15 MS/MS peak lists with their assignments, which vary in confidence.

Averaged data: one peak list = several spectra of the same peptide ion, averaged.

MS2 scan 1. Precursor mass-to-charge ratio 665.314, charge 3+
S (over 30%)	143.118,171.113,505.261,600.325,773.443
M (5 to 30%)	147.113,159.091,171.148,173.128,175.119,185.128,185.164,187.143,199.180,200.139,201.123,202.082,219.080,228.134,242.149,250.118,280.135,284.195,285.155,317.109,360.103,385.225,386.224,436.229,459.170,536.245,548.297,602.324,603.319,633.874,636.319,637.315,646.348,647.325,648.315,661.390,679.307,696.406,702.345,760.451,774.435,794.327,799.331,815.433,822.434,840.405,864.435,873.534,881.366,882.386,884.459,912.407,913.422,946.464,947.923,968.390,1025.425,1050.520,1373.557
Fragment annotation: 147.113 = y1 +K | 505.261 = y5 | 679.307 = y6 +C[Propionamide] | 794.327 = y7 +D | 881.366 = y8 +S | 968.390 = y9 +S | 1025.425 = y10 +G | 1373.557 = y13 +SNF | 799.331 = y15++ +SH | 912.407 = y17++ +LL | 947.923 = y18++ +A | 171.113 = b2 +VA | 284.195 = b3 +L | 822.434 = b8 | 143.118 = a2
Rank 1: VALLSHSNFGSSDC[Propionamide]PSSSK (confidence 99%)
Bond coverage: 13 of 18
Order not shown by the fragments: S5-H6, S7-N8, P15-S18

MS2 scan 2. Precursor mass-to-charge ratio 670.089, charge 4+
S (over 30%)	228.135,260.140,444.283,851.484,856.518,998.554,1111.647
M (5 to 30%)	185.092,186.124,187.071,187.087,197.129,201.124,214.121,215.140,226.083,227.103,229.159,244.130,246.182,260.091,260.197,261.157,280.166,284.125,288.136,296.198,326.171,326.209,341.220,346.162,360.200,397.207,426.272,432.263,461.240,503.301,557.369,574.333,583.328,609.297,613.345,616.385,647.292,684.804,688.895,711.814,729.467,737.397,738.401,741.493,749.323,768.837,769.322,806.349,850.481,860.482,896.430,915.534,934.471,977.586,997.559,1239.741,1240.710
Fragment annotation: 260.197 = y2 +LK | 444.283 = y4 +PS | 557.369 = y5 +I | 741.493 = y7 +AL | 856.518 = y8 +D | 613.345 = b5 | 684.804 = b9++ | 749.323 = b10++ +E | 806.349 = b11++ +N | 426.272 = y4-H2O | 326.171 = int PLD | 397.207 = int PLDA
Rank 1: RINTQC[Glutathione]TFVENPLDALIPSLK (confidence 90%)
Bond coverage: 9 of 20
Order not shown by the fragments: R1-Q5, C6-V9, P12-L13, A15-L16, P18-S19, L20-K21

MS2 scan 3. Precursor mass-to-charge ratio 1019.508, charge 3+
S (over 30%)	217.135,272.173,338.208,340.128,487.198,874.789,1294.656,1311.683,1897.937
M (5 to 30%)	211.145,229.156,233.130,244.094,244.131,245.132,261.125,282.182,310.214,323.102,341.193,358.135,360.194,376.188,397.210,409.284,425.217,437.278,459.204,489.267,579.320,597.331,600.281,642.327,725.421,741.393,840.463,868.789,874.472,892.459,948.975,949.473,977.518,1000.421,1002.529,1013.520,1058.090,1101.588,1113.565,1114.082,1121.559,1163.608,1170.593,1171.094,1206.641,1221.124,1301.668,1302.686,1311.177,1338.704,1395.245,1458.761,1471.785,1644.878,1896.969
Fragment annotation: 1101.588 = y9 | 1301.668 = y11 +AE | 1471.785 = y13 +GI | 1170.593 = y21++ | 244.094 = b2 +EN | 358.135 = b3 +N | 642.327 = y11-H2O++ | 340.128 = b3-H2O | 600.281 = b5-H2O | 1013.520 = precursor-H2O+++ | 1171.094 = y21++ 13C
Rank 1: ENNIFVVNASMQTHGIAEPQLSLMAWR (confidence 60%)

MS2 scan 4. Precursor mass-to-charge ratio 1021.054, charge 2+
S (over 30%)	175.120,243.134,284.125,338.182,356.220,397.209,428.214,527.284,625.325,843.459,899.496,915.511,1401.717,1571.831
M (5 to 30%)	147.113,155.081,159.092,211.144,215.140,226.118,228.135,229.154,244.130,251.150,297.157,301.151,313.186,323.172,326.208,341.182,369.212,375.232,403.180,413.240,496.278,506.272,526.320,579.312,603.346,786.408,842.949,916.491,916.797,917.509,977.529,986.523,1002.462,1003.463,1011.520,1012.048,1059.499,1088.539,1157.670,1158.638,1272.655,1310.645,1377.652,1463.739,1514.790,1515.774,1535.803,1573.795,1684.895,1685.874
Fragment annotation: 175.120 = y1 +R | 506.272 = y4 +SML | 915.511 = y8 | 1158.638 = y10 +N[Deamidated]K | 1515.774 = y13 +IED | 1685.874 = y15 +IG | 843.459 = y15++ | 243.134 = b2 +EI | 356.220 = b3 +L | 526.320 = b5 +IG | 1535.803 = b14 | 603.346 = b11-H2O++ | 215.140 = a2 | 1012.048 = precursor-H2O++ | 297.157 = int PQA | 313.186 = int QAI | 341.182 = int N[Deamidated]KP | 413.240 = int IGIE
Rank 1: EILIGIEDN[Deamidated]KPQAISMLR (confidence 60%); or EILIGIEDNKPQ[Deamidated]AISMLR (confidence 30%)
The site of the modification is ambiguous.

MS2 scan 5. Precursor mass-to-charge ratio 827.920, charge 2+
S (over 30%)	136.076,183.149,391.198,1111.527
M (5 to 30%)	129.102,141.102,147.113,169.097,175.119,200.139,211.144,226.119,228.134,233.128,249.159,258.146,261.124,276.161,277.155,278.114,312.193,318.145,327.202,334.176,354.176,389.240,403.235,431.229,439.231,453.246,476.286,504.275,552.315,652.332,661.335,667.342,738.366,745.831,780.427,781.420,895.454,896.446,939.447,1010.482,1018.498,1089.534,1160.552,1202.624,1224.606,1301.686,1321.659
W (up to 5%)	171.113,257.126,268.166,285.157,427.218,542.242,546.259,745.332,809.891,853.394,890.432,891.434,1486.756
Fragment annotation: 175.119 = y1 +R | 439.231 = y3 +YT | 552.315 = y4 +I | 667.342 = y5 +D | 780.427 = y6 +L | 895.454 = y7 +D | 1010.482 = y8 +D | 1111.527 = y9 +T | 1224.606 = y10 +I | 1321.659 = y11 +P | 661.335 = y11++ | 171.113 = b2 +LG | 334.176 = b3 +Y | 431.229 = b4 +P | 652.332 = y11-H2O++ | 403.235 = a4 | 183.149 = int PI-CO | 211.144 = int PI | 233.128 = int YP-CO | 249.159 = int IY-CO | 261.124 = int YP | 277.155 = int IY | 312.193 = int PIT | 318.145 = int GYP | 427.218 = int PITD | 542.242 = int PITDD | 136.076 = imm Y | 781.420 = y6 13C | 896.446 = y7 13C
Rank 1: LGYPITDDLDIYTR (confidence 90%)
Bond coverage: 11 of 13
Order not shown by the fragments: L1-G2, Y12-T13

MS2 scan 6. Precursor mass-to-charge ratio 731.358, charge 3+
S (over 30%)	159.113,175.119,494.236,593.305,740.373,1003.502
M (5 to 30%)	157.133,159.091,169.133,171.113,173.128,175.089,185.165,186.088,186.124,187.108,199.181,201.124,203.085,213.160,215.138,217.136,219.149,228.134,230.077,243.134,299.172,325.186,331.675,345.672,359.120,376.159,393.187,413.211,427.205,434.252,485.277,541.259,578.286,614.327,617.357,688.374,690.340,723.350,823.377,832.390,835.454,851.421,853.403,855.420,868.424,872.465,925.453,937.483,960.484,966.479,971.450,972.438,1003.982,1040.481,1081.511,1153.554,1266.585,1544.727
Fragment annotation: 175.119 = y1 +R | 393.187 = y2 +W[Dioxidation] | 494.236 = y3 +T | 593.305 = y4 +V | 740.373 = y5 +F | 868.424 = y6 +Q | 925.453 = y7 +G | 1040.481 = y8 +D | 1153.554 = y9 +I | 1544.727 = y12 +PMY | 187.108 = b2 +SV | 376.159 = y2-NH3 | 723.350 = y5-NH3 | 832.390 = y13-H2O++ | 159.113 = a2 | 173.128 = int VT-CO | 186.088 = int GQ | 201.124 = int VT | 228.134 = int VQ | 325.186 = int PVQ | 690.340 = int PVQHPM | 159.091 = imm W
Rank 1: SVPVQHPMYIDGQFVTW[Dioxidation]R (confidence 99%)
Bond coverage: 11 of 17
Order not shown by the fragments: S1-V2, P3-H6, P7-Y9

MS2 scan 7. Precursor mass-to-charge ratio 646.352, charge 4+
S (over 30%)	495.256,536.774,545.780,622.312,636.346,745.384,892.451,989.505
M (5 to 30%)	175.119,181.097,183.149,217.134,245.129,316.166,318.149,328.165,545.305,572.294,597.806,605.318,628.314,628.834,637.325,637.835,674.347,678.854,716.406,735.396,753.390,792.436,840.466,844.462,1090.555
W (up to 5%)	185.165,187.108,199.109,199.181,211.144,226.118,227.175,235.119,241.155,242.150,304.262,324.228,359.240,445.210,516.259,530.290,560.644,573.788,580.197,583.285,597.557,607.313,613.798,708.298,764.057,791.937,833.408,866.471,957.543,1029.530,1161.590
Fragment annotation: 175.119 = y1 +R | 359.240 = y3 +AL | 545.305 = y5 +GE | 674.347 = y6 +E | 745.384 = y7 +A | 892.451 = y8 +F | 989.505 = y9 +P | 495.256 = y9++ | 1090.555 = y10 +T | 545.780 = y10++ | 1161.590 = y11 +A | 637.835 = y12++ +L | 536.774 = y10-H2O++ | 572.294 = y11-H2O++ | 628.834 = y12-H2O++ | 181.097 = int TP-H2O | 199.109 = int TP | 217.134 = int PF-CO | 245.129 = int PF | 316.166 = int PFA | 445.210 = int PFAE
Rank 1: M[Oxidation]GVRNIAHTLAKLATPFAEGEALR (confidence 85%); or MGVRNIAH[Oxidation]TLAKLATPFAEGEALR (confidence 5%)
The site of the modification is ambiguous.
Bond coverage: 10 of 23
Order not shown by the fragments: M1-K12, G20-E21, A22-L23

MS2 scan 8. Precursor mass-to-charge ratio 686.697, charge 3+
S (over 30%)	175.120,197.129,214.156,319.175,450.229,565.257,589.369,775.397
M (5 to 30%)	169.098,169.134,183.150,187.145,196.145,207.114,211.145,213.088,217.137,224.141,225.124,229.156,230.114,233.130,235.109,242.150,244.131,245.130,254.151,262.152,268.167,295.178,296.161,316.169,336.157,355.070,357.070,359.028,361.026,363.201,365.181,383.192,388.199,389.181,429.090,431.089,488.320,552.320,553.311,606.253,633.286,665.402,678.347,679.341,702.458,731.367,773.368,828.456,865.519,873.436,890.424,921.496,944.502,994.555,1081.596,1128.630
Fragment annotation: 175.120 = y1 +R | 488.320 = y4 +LTV | 589.369 = y5 +T | 702.458 = y6 +I | 865.519 = y7 +Y | 994.555 = y8 +E | 1081.596 = y9 +S | 235.109 = b2 +AY | 336.157 = b3 +T | 207.114 = a2
Rank 1: AYTISSTPGVSEYITLTVR (confidence 99%)
Bond coverage: 9 of 18
Order not shown by the fragments: A1-Y2, I4-V10, L16-V18

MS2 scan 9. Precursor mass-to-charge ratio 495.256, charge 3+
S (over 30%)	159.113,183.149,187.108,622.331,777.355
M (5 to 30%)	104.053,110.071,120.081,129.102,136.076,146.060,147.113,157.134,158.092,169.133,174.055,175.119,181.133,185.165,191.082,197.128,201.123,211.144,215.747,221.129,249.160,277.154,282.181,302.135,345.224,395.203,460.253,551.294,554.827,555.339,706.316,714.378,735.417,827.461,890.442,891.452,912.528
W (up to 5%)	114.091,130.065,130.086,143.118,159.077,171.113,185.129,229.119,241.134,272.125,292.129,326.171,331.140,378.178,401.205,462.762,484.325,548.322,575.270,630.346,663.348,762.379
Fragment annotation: 175.119 = y1 +R | 395.203 = y3 +GY | 551.294 = y5 +GV | 622.331 = y6 +A | 735.417 = y7 +I | 187.108 = b2 +SV | 302.135 = b3 +D | 401.205 = b4 +V | 158.092 = y1-NH3 | 378.178 = y3-NH3 | 159.113 = a2 | 272.125 = int DVG | 136.076 = imm Y
Rank 1: SVDVGTW[Trp->Kynurenin]IAGVGYR (confidence 99%)
Bond coverage: 8 of 13
Order not shown by the fragments: S1-V2, G5-W7, G10-V11, G12-Y13

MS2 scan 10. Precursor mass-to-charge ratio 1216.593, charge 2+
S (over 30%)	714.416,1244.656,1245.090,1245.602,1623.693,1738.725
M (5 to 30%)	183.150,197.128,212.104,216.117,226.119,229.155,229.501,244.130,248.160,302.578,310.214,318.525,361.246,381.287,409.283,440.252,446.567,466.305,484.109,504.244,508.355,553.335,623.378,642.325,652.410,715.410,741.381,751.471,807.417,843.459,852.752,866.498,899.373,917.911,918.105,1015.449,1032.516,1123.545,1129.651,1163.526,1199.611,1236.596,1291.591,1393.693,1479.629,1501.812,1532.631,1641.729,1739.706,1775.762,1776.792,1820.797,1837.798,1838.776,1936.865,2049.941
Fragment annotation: 248.160 = y2 +TK | 361.246 = y3 +L | 714.416 = y7 | 843.459 = y8 +E | 244.130 = b2 +DK | 440.252 = b4 +PV | 553.335 = b5 +I | 652.410 = b6 +V | 751.471 = b7 +V | 866.498 = b8 +D | 226.119 = b2-H2O | 715.410 = y7 13C
Rank 1: DKPVIVVDGSGMQC[Dioxidation]QEPANALTK (confidence 60%); or DKPVIVVDGSGM[Dioxidation]QCQEPANALTK (confidence 30%)
The site of the modification is ambiguous.

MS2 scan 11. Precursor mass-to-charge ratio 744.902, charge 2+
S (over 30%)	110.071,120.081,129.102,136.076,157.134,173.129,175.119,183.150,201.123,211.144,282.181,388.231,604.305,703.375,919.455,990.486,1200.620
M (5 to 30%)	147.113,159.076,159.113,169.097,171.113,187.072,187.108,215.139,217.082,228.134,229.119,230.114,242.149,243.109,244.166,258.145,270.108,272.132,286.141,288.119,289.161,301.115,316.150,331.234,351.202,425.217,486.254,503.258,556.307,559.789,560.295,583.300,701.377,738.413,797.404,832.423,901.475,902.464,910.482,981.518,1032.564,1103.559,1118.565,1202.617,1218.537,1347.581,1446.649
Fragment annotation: 175.119 = y1 +R | 289.161 = y2 +N | 583.300 = y4 +FF | 797.404 = y6 +VD | 910.482 = y7 +I | 981.518 = y8 +A | 1118.565 = y9 +H | 559.789 = y9++ | 701.377 = y12++ +VAL | 187.108 = b2 +SV | 258.145 = b3 +A | 1200.620 = b11 | 272.132 = y2-NH3 | 169.097 = b2-H2O | 159.113 = a2 | 110.071 = imm H | 120.081 = imm F | 560.295 = y9++ 13C
Rank 1: SVALHAIVDFFNR (confidence 99%)
Bond coverage: 10 of 12
Order not shown by the fragments: V8-D9

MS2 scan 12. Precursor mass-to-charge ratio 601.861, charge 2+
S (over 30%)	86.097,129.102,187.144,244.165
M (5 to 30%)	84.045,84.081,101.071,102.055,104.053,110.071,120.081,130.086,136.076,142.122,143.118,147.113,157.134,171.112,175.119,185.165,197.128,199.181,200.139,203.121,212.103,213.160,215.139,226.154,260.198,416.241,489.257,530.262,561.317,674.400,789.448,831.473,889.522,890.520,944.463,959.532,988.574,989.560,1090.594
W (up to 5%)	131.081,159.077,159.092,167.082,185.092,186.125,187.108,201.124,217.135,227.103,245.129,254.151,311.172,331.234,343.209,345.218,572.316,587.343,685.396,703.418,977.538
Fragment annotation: 147.113 = y1 +K | 260.198 = y2 +L | 331.234 = y3 +A | 789.448 = y7 | 988.574 = y9 +AK | 215.139 = b2 +TL | 129.102 = y1-H2O | 130.086 = y1-NH3 | 197.128 = b2-H2O | 187.144 = a2 | 530.262 = int PDFVA | 84.081 = imm K-NH3 | 86.097 = imm L/I | 120.081 = imm F
Rank 1: TLAKPDFVALK (confidence 99%)
Bond coverage: 5 of 10
Order not shown by the fragments: T1-L2, A3-K4, P5-V8

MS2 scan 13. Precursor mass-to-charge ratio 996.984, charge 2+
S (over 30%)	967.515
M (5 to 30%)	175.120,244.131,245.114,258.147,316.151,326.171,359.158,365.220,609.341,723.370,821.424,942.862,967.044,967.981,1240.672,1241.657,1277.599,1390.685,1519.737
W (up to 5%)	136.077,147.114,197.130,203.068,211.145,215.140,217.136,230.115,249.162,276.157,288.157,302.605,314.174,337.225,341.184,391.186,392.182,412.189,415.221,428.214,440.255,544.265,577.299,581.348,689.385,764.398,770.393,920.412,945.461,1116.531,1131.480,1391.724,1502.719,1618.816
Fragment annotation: 147.114 = y1 +K | 276.157 = y2 +E | 391.186 = y3 +D | 689.385 = y6 +GKL | 203.068 = b2 +SD | 316.151 = b3 +L | 415.221 = b4 +V | 544.265 = b5 +E | 258.147 = y2-H2O | 288.157 = a3
Rank 1: SDLVELC[Carbamidomethyl]LAACEGKLDEK (confidence 90%)
Bond coverage: 8 of 17
Order not shown by the fragments: S1-D2, L6-E12, G13-L15

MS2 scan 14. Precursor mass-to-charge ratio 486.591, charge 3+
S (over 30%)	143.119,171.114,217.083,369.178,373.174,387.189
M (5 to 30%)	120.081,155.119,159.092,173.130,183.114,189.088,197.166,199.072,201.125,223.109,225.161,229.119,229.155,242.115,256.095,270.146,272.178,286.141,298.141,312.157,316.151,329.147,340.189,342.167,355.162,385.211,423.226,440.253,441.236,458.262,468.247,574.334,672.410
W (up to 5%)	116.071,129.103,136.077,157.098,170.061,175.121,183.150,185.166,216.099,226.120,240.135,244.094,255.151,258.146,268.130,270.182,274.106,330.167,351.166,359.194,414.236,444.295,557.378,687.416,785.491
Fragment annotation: 175.121 = y1 +R | 574.334 = y5 | 687.416 = y6 +I | 458.262 = y8++ +EV
Rank 1: ELNADEVISQIAR (confidence 90%)
Bond coverage: 4 of 12
Order not shown by the fragments: E1-D5, E6-V7, S9-A12

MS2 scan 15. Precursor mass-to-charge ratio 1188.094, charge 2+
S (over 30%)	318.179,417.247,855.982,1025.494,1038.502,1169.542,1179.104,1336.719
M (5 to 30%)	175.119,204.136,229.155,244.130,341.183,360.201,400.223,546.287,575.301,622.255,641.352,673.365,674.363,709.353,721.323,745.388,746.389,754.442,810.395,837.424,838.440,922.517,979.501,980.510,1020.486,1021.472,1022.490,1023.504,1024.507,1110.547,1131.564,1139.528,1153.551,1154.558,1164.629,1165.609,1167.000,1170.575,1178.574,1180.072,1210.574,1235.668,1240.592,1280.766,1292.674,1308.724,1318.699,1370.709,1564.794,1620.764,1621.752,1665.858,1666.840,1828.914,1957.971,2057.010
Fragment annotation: 204.136 = y2 +GK | 318.179 = y3 +N | 417.247 = y4 +V | 546.287 = y5 +E | 709.353 = y6 +Y | 810.395 = y7 +T | 1038.502 = y9 +PM | 1139.528 = y10 +T | 1210.574 = y11 +A | 1621.752 = y16 | 1131.564 = y21++ | 641.352 = b5 | 754.442 = b6 +L | 922.517 = b8 +PA | 1165.609 = b11 +GGQ[Deamidated] | 1666.840 = b16 | 1020.486 = y9-H2O | 1021.472 = y9-NH3 | 1179.104 = precursor-H2O++ | 622.255 = int PMTYE | 721.323 = int PMTYEV | 1022.490 = y9-NH3 13C
Rank 1: LWQGRLPAGGQ[Deamidated]ATPMTYEVNGK (confidence 99%)
Bond coverage: 13 of 21
Order not shown by the fragments: W2-R5, P7-A8, G9-Q11, P14-M15, G21-K22

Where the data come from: The biological source of the sample is Escherichia coli. The technique used to fragment the peptides was HCD.